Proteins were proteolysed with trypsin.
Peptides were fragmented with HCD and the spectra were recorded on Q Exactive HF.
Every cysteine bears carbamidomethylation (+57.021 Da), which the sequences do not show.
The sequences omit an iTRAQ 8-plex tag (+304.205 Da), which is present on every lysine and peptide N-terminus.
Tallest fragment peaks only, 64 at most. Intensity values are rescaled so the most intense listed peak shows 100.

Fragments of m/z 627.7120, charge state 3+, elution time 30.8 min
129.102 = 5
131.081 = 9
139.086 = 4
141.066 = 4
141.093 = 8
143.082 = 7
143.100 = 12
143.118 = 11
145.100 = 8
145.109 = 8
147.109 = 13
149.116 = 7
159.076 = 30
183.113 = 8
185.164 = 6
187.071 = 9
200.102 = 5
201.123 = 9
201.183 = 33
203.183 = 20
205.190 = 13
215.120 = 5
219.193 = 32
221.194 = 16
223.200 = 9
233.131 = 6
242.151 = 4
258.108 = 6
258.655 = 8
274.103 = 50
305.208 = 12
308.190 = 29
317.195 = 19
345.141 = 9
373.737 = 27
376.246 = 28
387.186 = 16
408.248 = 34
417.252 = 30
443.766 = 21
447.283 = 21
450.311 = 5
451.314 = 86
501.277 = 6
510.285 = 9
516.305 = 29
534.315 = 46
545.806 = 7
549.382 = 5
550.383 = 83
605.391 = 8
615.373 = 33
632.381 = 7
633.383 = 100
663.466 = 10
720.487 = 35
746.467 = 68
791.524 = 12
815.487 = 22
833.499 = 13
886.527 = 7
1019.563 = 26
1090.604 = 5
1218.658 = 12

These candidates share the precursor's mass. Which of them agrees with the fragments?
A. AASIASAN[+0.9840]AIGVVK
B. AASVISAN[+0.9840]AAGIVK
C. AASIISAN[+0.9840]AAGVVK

Chosen: B (AASVISAN[+0.9840]AAGIVK).

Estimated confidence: very strong
Labelled peaks: {"131.081": "AS-CO internal", "141.066": "AS-H2O internal", "143.082": "AA internal", "159.076": "AS internal", "183.113": "IS-H2O internal", "187.071": "AN[+0.9840] internal", "200.102": "AAG internal", "201.123": "IS internal", "242.151": "AGI internal", "258.108": "AN[+0.9840]A internal", "274.103": "SAN[+0.9840] internal", "305.208": "cleaved tag", "345.141": "SAN[+0.9840]A internal", "376.246": "b_1", "387.186": "ISAN[+0.9840] internal", "447.283": "b_2", "451.314": "y_1", "516.305": "b_3-H2O", "534.315": "b_3", "550.383": "y_2", "605.391": "a_4", "615.373": "b_4-H2O", "633.383": "b_4", "663.466": "y_3", "720.487": "y_4", "746.467": "b_5", "791.524": "y_5", "815.487": "b_6-H2O", "833.499": "b_6", "886.527": "b_7-H2O", "1019.563": "b_8", "1090.604": "b_9", "1218.658": "b_11"}